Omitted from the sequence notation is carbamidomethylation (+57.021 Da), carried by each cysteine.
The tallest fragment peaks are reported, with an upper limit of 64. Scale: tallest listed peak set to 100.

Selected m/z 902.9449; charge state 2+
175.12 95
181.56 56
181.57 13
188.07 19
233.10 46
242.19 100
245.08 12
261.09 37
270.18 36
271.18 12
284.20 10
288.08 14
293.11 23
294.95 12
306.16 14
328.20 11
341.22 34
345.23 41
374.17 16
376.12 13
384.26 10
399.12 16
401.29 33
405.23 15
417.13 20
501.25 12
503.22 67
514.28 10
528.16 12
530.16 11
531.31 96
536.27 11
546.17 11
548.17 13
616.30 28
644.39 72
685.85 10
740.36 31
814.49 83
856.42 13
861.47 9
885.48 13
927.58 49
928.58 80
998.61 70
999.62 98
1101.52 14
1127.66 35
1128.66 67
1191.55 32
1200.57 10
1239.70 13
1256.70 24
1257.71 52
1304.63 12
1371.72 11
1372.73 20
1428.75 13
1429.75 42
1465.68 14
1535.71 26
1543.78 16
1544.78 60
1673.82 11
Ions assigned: a2 at 242.19, b2 at 270.18, b3 at 341.22, b4 at 501.25, b12^2 at 685.85, y6 at 740.36, y10 at 1191.55, y11 at 1304.63, y13 at 1535.71
Peptide: K(ac)VACIGAWHPAHVMW
Match probability: 75%
Neutral mass: 1803.875 Da

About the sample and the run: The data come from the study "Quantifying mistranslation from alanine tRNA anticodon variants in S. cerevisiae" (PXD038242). This sample is of Saccharomyces cerevisiae origin. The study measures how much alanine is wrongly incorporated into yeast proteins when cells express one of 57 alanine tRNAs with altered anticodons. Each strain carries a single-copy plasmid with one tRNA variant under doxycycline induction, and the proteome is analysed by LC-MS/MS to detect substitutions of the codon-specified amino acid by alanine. Recorded for this sample: material: cells; medium: medium lacking leucine and uracil. The protease here was trypsin. Instrument used: Orbitrap Eclipse. Fragmentation used: HCD.